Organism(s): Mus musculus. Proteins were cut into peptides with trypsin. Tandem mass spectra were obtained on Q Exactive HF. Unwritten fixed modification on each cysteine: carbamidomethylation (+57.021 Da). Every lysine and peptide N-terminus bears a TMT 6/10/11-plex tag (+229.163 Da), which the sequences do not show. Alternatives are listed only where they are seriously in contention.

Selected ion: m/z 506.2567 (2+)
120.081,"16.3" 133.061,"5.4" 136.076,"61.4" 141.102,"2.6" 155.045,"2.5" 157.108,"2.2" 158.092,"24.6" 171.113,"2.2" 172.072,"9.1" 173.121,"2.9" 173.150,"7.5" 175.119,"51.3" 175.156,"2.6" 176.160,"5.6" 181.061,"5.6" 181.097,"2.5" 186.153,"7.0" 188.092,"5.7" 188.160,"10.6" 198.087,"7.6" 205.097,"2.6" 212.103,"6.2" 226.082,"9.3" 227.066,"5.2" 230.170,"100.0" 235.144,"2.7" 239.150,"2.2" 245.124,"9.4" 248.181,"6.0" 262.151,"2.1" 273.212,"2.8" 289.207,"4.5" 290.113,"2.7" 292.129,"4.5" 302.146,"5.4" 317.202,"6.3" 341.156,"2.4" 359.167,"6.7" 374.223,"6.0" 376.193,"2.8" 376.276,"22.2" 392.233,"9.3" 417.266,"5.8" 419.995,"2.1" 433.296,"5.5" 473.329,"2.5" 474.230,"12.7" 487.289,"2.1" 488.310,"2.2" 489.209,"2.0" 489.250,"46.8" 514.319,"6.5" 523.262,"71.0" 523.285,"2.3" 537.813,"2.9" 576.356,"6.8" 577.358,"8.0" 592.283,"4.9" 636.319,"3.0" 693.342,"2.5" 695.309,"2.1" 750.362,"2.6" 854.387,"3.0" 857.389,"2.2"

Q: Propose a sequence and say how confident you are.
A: {"SGN[Deamidated]FGGSR": 0.99}

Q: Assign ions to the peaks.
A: immonium F at 120.081 | y(1)-H2O at 157.108 | y(1)-NH3 at 158.092 | y(1) at 175.119 | internal FG at 205.097 | tag ion at 230.170 | y(2)-NH3 at 245.124 | y(2) at 262.151 | a(1) at 289.207 | y(3)-NH3 at 302.146 | b(1) at 317.202 | y(4)-NH3 at 359.167 | b(2) at 374.223 | y(4) at 376.193 | b(3) at 489.250 | y(5) at 523.262 | b(4) at 636.319 | b(5) at 693.342 | y(7) at 695.309 | b(6) at 750.362

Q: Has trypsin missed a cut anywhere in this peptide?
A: None.

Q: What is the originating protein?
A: Heterogeneous nuclear ribonucleoproteins A2/B1 (Hnrnpa2b1, O88569), residues 318 to 325.

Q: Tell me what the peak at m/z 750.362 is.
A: What appears at m/z 750.362 is b(6), namely the first 6 residues (SGNFGG), charge 1+.